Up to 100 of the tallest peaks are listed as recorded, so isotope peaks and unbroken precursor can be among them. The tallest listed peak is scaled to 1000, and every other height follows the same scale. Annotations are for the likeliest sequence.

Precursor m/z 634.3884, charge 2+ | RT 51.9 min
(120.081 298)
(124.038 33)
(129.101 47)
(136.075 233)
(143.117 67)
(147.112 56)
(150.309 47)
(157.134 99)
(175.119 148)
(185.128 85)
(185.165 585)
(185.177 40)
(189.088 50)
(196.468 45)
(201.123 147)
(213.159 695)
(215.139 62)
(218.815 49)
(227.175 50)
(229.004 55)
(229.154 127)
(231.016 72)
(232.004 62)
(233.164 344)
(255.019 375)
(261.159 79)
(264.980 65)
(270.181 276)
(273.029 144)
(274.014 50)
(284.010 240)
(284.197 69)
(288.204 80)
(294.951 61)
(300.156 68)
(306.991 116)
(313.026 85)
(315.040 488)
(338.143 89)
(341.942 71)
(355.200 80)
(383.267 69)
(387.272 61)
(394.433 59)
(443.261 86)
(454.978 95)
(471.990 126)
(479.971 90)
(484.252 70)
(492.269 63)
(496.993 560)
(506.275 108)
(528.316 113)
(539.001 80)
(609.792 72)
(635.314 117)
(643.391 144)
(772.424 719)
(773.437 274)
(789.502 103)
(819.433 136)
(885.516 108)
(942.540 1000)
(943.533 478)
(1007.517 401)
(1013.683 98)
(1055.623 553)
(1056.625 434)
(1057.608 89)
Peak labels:
175.119 → y_1
288.204 → y_2
387.272 → y_3
643.391 → y_5
772.424 → y_6
885.516 → y_7
443.261 → y_7^2
942.540 → y_8
1055.623 → y_9
528.316 → y_9^2
213.159 → b_2
383.267 → b_4
185.165 → a_2
284.197 → internal LLG
300.156 → internal GIE
1056.625 → y_9+i
Sequences that fit:
#1 VLLGIEQQVLR (high, 99%)
PTMs: none
Explained intensity: 40%
Source protein: COP9 signalosome complex subunit 7b (COPS7B, Q9H9Q2)
Taxon: Homo sapiens
Neutral mass: 1266.762 Da
Residues whose order the peaks leave open: V1-L2

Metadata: The sample material stems from Homo sapiens. The fragmentation method was HCD.